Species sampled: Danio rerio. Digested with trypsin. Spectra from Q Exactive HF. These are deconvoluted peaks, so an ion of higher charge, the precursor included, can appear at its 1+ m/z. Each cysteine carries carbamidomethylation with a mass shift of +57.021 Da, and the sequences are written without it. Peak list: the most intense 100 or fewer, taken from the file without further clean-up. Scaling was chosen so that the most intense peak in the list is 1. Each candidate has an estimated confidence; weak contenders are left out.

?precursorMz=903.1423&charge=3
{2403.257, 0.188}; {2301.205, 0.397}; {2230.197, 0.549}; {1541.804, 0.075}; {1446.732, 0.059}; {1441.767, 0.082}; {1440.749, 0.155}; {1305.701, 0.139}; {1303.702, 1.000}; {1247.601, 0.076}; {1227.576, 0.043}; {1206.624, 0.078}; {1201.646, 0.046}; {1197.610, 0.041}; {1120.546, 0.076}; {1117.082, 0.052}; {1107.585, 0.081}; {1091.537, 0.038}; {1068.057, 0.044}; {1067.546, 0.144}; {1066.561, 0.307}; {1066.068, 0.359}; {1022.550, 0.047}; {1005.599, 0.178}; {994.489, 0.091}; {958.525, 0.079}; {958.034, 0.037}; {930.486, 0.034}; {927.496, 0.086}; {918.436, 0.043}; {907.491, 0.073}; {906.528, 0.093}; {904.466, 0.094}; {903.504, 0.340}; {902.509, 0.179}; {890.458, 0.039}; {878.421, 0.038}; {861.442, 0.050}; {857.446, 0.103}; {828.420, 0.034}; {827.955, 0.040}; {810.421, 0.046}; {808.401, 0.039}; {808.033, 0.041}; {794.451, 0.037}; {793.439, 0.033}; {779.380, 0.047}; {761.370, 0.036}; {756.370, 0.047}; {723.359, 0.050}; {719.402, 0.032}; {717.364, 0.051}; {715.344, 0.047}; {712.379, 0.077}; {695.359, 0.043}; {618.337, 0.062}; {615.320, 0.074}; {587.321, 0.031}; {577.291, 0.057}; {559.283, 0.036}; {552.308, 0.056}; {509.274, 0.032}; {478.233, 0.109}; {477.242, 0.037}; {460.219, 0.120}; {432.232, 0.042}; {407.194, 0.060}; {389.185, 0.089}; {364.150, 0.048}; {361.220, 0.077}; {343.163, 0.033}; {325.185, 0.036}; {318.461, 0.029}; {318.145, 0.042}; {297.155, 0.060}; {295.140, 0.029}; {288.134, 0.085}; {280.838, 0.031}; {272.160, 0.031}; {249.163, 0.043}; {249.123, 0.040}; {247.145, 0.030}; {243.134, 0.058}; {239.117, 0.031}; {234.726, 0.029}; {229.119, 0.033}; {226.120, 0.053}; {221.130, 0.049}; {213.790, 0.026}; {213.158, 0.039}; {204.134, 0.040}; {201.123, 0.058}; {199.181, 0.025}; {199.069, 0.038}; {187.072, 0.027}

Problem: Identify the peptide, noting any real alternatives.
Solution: ASFTAVSEFLLTHPVLSFGVQDVSR
Est. probability: 0.99

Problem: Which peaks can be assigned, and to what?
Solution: 1303.702 y(12)+ | 2230.197 y(20)+ | 2301.205 y(21)+ | 1066.068 y(19)++ | 1066.561 y(19)++ M+1 | 1440.749 y(13)+ | 460.219 b(5)-H2O+ | 478.233 b(5)+ | 994.489 y(9)+ | 389.185 b(4)-H2O+ | 288.134 b(3)-H2O+ | 1107.585 y(10)+ | 361.220 y(3)+ | 712.379 y(13)-NH3++ | 1541.804 y(14)+ | 407.194 b(4)+ | 201.123 internal-LS | 577.291 b(6)+ | 221.130 internal-FT-CO | 364.150 internal-SEF | 1022.550 y(18)++ | 1201.646 y(22)++ | 249.123 internal-FT | 827.955 y(15)++ | 958.034 y(17)++ | 559.283 b(6)-H2O+ | 343.163 internal-VQD | 272.160 internal-TAV

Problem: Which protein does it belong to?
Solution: Enhancer of mRNA-decapping protein 4 (edc4, Q1LUT1), residues 441 to 465.

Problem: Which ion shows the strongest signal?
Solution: m/z 1303.702: y(12)+, the last 12 residues (PVLSFGVQDVSR), charge 1+.

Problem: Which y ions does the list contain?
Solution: y3, y9, y10, y12, y13, y14, y15, y17, y18, y19, y20, y21 and y22.